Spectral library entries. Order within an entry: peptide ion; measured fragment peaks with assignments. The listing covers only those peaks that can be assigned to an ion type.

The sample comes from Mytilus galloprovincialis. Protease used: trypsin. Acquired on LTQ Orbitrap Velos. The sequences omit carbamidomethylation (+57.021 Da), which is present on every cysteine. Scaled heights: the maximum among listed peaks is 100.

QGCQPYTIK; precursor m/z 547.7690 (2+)
129.1020[10] <y(1)-H2O>
130.0860[16] <y(1)-NH3>
133.0430[24] <immonium C(cam)>
136.0760[22] <immonium Y>
147.1130[41] <y(1)>
158.0920[7] <a(2)>
168.0770[35] <b(2)-H2O>
169.0610[40] <b(2)-NH3>
186.0870[29] <b(2)>
218.0600[5] <internal GC>
233.1280[44] <internal PY-CO>
237.1230[8] <internal YT-CO>
247.1070[7] <internal YT-H2O>
260.1970[31] <y(2)>
261.1230[26] <internal PY>
265.1180[10] <internal YT>
289.0960[21] <internal CQ>
328.1070[15] <b(3)-H2O>
329.0910[90] <b(3)-NH3>
344.1600[33] <internal PYT-H2O>
346.1170[32] <b(3)>
361.2440[38] <y(3)>
362.1710[42] <internal PYT>
456.1640[41] <b(4)-H2O>
457.1490[8] <b(4)-NH3>
475.2560[6] <internal PYTI>
524.3070[13] <y(4)>
538.7620[33] <p-H2O 2+>
603.3530[9] <y(5)-H2O>
621.3600[100] <y(5)>
716.2810[9] <b(6)-H2O>
731.4090[9] <y(6)-H2O>
732.3930[27] <y(6)-NH3>
817.3280[14] <b(7)-H2O>
909.4480[7] <y(7)>
966.4690[10] <y(8)>
Posterior probability: 0.99

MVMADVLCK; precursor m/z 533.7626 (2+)
104.0530[3] <immonium M>
129.1030[3] <y(1)-H2O>
130.0870[1] <y(1)-NH3>
133.0430[1] <immonium C(cam)>
147.1130[3] <y(1)>
175.0910[6] <internal MA-CO>
185.1660[1] <internal VL-CO>
187.0720[2] <internal AD>
187.1080[6] <internal DV-CO>
203.0860[6] <internal MA>
203.1220[100] <a(2)>
213.1610[1] <internal VL>
215.1030[3] <internal DV>
231.1170[24] <b(2)>
246.1280[2] <internal LC-CO>
274.1230[4] <internal LC>
286.1410[7] <internal ADV>
289.1340[5] <y(2)-H2O>
290.1170[3] <y(2)-NH3>
307.1440[35] <y(2)>
318.1120[19] <internal MAD>
328.1890[2] <internal DVL>
362.1570[2] <b(3)>
373.1920[1] <internal VLC>
399.2250[4] <internal ADVL>
417.1810[10] <internal VMAD>
420.2290[16] <y(3)>
502.2710[3] <y(4)-NH3>
519.2970[8] <y(4)>
634.3250[10] <y(5)>
705.3620[18] <y(6)>
836.4040[35] <y(7)>
935.4720[6] <y(8)>
Posterior probability: 0.99

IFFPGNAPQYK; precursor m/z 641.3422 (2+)
120.0820[33] <immonium F>
129.1030[10] <y(1)-H2O>
136.0760[11] <immonium Y>
147.1130[10] <y(1)>
155.0820[18] <internal PG>
169.0980[4] <internal AP>
172.0720[6] <internal GN>
198.1240[9] <internal PQ-CO>
217.1350[6] <internal FP-CO>
226.1200[42] <internal PQ>
233.1660[100] <a(2)>
243.1100[8] <internal GNA>
245.1300[4] <internal FP>
261.1610[57] <b(2)>
269.1260[34] <internal PGN>
310.1770[22] <y(2)>
340.1630[22] <internal PGNA>
389.1840[12] <internal PQY>
421.2090[5] <y(3)-NH3>
437.7270[17] <y(8) 2+>
535.2890[56] <y(4)>
565.2750[5] <internal PGNAPQ>
606.3270[10] <y(5)>
720.3690[7] <y(6)>
777.3920[20] <y(7)>
874.4450[68] <y(8)>
1021.5140[16] <y(9)>
Posterior probability: 0.99

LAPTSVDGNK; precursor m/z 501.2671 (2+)
129.1020[42] <y(1)-H2O>
130.0860[11] <y(1)-NH3>
141.1020[6] <internal AP-CO>
145.0600[4] <internal DG-CO>
147.1130[19] <y(1)>
157.1330[43] <a(2)>
159.1130[32] <internal SV-CO>
161.0920[14] <internal TS-CO>
169.0970[9] <internal AP>
171.0760[15] <internal TS-H2O>
171.1130[50] <internal PT-CO>
173.0560[7] <internal DG>
181.0970[33] <internal PT-H2O>
185.1280[22] <b(2)>
187.1080[10] <internal SV>
189.0870[9] <internal TS>
199.1080[35] <internal PT>
215.1020[6] <internal VD>
244.1290[7] <y(2)-NH3>
261.1560[10] <y(2)>
268.1290[15] <internal PTS-H2O>
270.1450[5] <internal APT>
286.1400[6] <internal PTS>
301.1500[7] <y(3)-NH3>
318.1770[28] <y(3)>
400.2010[6] <y(8)-H2O 2+>
409.2060[100] <y(8) 2+>
433.2040[21] <y(4)>
532.2720[10] <y(5)>
619.3040[63] <y(6)>
702.3400[6] <y(7)-H2O>
720.3510[69] <y(7)>
799.3980[6] <y(8)-H2O>
817.4030[47] <y(8)>
888.4360[5] <y(9)>
Posterior probability: 0.99